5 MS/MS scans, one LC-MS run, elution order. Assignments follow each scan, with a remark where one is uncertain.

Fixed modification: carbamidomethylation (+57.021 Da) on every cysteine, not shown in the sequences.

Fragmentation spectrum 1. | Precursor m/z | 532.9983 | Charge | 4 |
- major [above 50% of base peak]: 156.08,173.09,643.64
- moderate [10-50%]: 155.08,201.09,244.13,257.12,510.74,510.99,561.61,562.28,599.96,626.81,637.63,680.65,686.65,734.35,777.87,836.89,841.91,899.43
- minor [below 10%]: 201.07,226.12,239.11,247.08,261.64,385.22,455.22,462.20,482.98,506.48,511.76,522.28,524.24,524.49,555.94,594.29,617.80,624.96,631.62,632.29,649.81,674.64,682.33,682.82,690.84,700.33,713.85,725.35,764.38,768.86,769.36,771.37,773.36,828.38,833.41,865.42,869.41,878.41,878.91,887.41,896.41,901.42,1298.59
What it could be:
- AEMDKSSQETQRSEHKTH (99%)
Modified residues: none; Error: +1.8 ppm; Source protein: Perilipin-2 (PLIN2, Q99541); Protein positions: 420-437; Residues whose order the peaks leave open: Q11-E14
Ions assigned: 156.08 is y1, 173.09 is a2, 201.09 is b2, 239.11 is y2-H2O, 244.13 is int(DK), 247.08 is int(MD), 257.12 is y2, 261.64 is y4++, 385.22 is y3, 462.20 is int(MDKS), 482.98 is y16++++, 511.76 is y8++, 522.28 is y4, 561.61 is y14+++, 562.28 is y9++, 599.96 is y15+++, 617.80 is y10-H2O++, 624.96 is b16+++, 626.81 is y10++, 643.64 is y16+++, 682.33 is y11-NH3++, 686.65 is y17+++, 690.84 is y11++, 725.35 is y12-H2O++, 734.35 is y12++, 768.86 is y13-H2O++, 769.36 is y13-NH3++, 777.87 is y13++, 833.41 is y14-NH3++, 841.91 is y14++, 899.43 is y15++

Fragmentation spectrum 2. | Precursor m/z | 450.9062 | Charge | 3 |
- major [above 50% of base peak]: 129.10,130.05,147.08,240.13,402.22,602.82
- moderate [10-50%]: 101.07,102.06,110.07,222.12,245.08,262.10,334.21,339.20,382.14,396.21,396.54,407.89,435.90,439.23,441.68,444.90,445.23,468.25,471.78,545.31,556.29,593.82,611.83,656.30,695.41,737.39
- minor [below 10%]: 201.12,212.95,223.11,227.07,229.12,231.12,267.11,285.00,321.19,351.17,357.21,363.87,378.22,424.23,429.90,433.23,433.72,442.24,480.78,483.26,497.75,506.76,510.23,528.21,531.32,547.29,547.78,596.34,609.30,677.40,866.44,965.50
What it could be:
- [Gln->pyro-Glu]-QKVEKVKHEDQ (99%)
Modified residues: cyclisation to pyroglutamate on the N-terminus; Error: +2.1 ppm; Source protein: Beta-casein (CSN2, P05814); Protein positions: 34-44; Residues whose order the peaks leave open: Q1-K2
Ions assigned: 101.07 is immonium Q, 102.06 is immonium E, 110.07 is immonium H, 130.05 is y1-NH3, 147.08 is y1, 201.12 is int(VE-CO), 222.12 is b2-H2O, 223.11 is b2-NH3, 229.12 is int(VE), 240.13 is b2, 245.08 is y2-NH3, 262.10 is y2, 267.11 is int(HE), 321.19 is b3-H2O, 339.20 is b3, 357.21 is int(KVE), 382.14 is int(HED), 433.72 is y7-NH3++, 442.24 is y7++, 444.90 is precursor-H2O+++, 445.23 is precursor-NH3+++, 468.25 is b4, 471.78 is b8-H2O++, 480.78 is b8++, 497.75 is y8-H2O++, 506.76 is y8++, 510.23 is int(KHED), 528.21 is y4, 545.31 is b9++, 547.29 is y9-H2O++, 547.78 is y9-NH3++, 556.29 is y9++, 593.82 is b10-H2O++, 596.34 is b5, 602.82 is b10++, 611.83 is y10-NH3++, 656.30 is y5, 677.40 is b6-H2O, 695.41 is b6, 866.44 is y7-NH3

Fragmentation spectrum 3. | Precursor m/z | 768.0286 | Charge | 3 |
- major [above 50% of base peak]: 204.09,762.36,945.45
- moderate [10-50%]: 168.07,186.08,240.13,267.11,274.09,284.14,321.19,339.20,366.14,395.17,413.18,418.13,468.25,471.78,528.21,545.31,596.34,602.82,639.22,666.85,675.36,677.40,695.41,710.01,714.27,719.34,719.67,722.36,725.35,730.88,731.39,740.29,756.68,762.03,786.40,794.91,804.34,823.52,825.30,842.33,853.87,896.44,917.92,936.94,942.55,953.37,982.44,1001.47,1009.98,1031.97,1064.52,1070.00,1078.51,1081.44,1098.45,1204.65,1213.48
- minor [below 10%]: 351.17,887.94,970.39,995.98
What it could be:
- [Gln->pyro-Glu]-QKVEKVKHEDQQQGEDEHQ (99%)
Modified residues: cyclisation to pyroglutamate on the N-terminus; Error: +0.8 ppm; Source protein: Beta-casein (CSN2, P05814); Protein positions: 34-52; Residues whose order the peaks leave open: Q1-K2, H8-E9, G14-E15
Ions assigned: 240.13 is b2, 267.11 is y2-NH3, 284.14 is y2, 321.19 is b3-H2O, 339.20 is b3, 395.17 is y3-H2O, 413.18 is y3, 468.25 is b4, 471.78 is b8-H2O++, 528.21 is y4, 545.31 is b9++, 596.34 is b5, 602.82 is b10++, 666.85 is b11++, 677.40 is b6-H2O, 695.41 is b6, 714.27 is y6, 722.36 is b12-NH3++, 730.88 is b12++, 740.29 is y12++, 762.03 is precursor-H2O+++, 762.36 is precursor-NH3+++, 786.40 is b13-NH3++, 794.91 is b13++, 804.34 is y13++, 823.52 is b7, 825.30 is y7-NH3, 842.33 is y7, 853.87 is y14++, 887.94 is b15++, 917.92 is y15++, 936.94 is b16-NH3++, 942.55 is b8-H2O, 945.45 is b16++, 953.37 is y8-NH3, 970.39 is y8, 982.44 is y16++, 1001.47 is b17-NH3++, 1009.98 is b17++, 1031.97 is y17++, 1070.00 is b18-NH3++, 1078.51 is b18++, 1098.45 is y9, 1204.65 is b10, 1213.48 is y10

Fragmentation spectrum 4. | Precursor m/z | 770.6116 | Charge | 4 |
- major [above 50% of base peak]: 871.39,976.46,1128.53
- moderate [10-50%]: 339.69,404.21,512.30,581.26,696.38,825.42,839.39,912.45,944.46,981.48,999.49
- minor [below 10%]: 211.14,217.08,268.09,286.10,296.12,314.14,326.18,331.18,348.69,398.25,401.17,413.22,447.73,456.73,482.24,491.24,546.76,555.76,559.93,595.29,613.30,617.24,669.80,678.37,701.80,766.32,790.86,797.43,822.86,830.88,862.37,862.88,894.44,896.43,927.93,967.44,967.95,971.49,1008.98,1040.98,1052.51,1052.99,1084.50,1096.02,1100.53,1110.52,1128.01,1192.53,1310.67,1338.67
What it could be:
- RLQNPSESSEPIPLESREEYM[Oxidation]NGMNR (70%)
- RLQNPSESSEPIPLESREEYMNGM[Oxidation]NR (20%)
Source protein: Alpha-S1-casein (CSN1S1, P47710); Protein positions: 26-51
Ions assigned (best match): 211.14 is int(PI), 217.08 is int(SE), 296.12 is int(PSE-H2O), 314.14 is int(PSE), 339.69 is b6-H2O++, 348.69 is b6++, 398.25 is b3, 401.17 is int(PSES), 404.21 is b7-H2O++, 413.22 is b7++, 447.73 is b8-H2O++, 456.73 is b8++, 491.24 is b9-H2O++, 512.30 is b4, 555.76 is b10-H2O++, 581.26 is y14+++, 613.30 is b11++, 617.24 is int(PSESSE), 678.37 is b6-H2O, 696.38 is b6, 701.80 is y11++, 766.32 is y12++, 790.86 is y13-CH4SO++, 797.43 is a7, 822.86 is y13++, 825.42 is b7, 839.39 is y14-CH4SO++, 862.37 is y14-H2O++, 862.88 is y14-NH3++, 871.39 is y14++, 894.44 is b8-H2O, 912.45 is b8, 927.93 is y15++, 944.46 is y16-CH4SO++, 967.44 is y16-H2O++, 967.95 is y16-NH3++, 971.49 is a9, 976.46 is y16++, 981.48 is b9-H2O, 999.49 is b9, 1008.98 is y17-CH4SO++, 1040.98 is y17++, 1084.50 is y18++, 1100.53 is a10, 1110.52 is b10-H2O, 1128.01 is y19++, 1128.53 is b10, 1192.53 is y20++, 1310.67 is a12, 1338.67 is b12

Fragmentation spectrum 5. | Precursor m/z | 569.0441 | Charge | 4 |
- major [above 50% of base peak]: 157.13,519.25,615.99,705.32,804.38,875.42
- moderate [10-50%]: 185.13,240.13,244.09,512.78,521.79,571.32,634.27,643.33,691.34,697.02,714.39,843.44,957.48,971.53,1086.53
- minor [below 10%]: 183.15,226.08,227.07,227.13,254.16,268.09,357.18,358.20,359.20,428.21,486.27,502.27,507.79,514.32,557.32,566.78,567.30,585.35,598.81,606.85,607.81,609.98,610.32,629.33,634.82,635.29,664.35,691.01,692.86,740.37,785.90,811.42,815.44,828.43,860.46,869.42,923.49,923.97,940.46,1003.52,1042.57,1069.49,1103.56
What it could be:
- AIQDPRLFAEEKAVADTRDQ (99%)
Modified residues: none; Error: +1.1 ppm; Source protein: Polymeric immunoglobulin receptor (PIGR, P01833); Protein positions: 598-617; Residues whose order the peaks leave open: A1-I2, Q3-D4, P5-E10, A15-D16, T17-Q20
Ions assigned: 157.13 is a2, 185.13 is b2, 244.09 is y2-H2O, 254.16 is int(PR), 357.18 is int(IQD), 428.21 is b4, 502.27 is y9++, 519.25 is y4, 566.78 is y10++, 585.35 is int(PRLFA), 615.99 is y16+++, 697.02 is y18+++, 705.32 is y6, 714.39 is int(PRLFAE), 804.38 is y7, 875.42 is y8, 1003.52 is y9

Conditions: The analysed material came from Homo sapiens. Which fragmentation method? HCD.